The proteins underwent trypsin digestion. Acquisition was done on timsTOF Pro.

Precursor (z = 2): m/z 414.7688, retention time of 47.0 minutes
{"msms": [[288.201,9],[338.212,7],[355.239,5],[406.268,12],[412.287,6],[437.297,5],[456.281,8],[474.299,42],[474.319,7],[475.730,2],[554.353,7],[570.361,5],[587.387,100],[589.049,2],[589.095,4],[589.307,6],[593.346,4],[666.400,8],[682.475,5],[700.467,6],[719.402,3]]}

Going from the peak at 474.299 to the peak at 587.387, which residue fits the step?
A gap of 113.088 fits leucine or isoleucine (L/I), residue mass 113.084.

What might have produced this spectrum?
QILVSIR
Confidence: 0.85
Other candidates: QILISVR (0.10)

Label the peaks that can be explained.
- 288.20: y2
- 474.30: y4
- 587.39: y5
- 700.47: y6
- 355.24: b3
- 570.36: y5-NH3
- 338.21: b3-NH3